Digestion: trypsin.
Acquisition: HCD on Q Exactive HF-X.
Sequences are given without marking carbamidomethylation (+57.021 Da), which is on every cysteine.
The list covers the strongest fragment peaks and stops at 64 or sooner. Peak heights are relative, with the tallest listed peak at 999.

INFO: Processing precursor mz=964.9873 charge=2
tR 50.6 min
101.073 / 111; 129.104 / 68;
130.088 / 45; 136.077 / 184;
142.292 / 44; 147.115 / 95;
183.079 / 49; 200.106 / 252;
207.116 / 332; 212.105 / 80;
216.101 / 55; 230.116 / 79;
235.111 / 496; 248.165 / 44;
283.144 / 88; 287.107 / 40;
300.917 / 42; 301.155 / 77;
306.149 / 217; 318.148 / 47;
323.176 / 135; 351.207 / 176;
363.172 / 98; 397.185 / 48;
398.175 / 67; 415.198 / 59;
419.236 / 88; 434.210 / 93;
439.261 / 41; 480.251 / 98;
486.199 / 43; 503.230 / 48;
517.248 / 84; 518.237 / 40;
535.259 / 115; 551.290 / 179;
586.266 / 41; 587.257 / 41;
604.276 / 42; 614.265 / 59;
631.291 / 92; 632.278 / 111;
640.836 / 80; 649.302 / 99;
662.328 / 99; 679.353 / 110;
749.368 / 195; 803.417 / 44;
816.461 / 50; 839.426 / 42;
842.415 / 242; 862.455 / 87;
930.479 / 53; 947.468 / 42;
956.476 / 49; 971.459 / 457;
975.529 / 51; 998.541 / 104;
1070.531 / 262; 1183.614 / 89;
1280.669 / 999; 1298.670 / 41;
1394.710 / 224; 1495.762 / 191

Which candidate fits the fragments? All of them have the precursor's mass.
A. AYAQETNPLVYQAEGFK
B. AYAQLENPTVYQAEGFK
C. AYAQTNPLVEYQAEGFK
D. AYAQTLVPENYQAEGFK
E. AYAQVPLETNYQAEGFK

The answer is AYAQTNPLVEYQAEGFK, option C.

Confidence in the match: confident
Peak identities:
m/z 101.07: immonium Q
m/z 129.10: y1-H2O
m/z 130.09: y1-NH3
m/z 136.08: immonium Y
m/z 147.12: y1
m/z 200.11: int AQ
m/z 207.12: a2
m/z 212.11: int NP
m/z 216.10: int TN
m/z 230.12: int QT
m/z 235.11: b2
m/z 283.14: int AQT-H2O
m/z 301.16: int AQT
m/z 306.15: b3
m/z 351.21: y3
m/z 363.17: int YAQ
m/z 415.20: int AQTN
m/z 434.21: b4
m/z 439.26: int PLVE
m/z 480.25: y4
m/z 517.25: b5-H2O
m/z 535.26: b5
m/z 551.29: y5
m/z 631.29: b6-H2O
m/z 632.28: b6-NH3
m/z 640.84: y11++
m/z 649.30: b6
m/z 662.33: y6-NH3
m/z 679.35: y6
m/z 803.42: y14-H2O++
m/z 839.43: y15-NH3++
m/z 842.42: y7
m/z 956.48: parent-NH3++
m/z 971.46: y8
m/z 1070.53: y9
m/z 1183.61: y10
m/z 1280.67: y11
m/z 1394.71: y12
m/z 1495.76: y13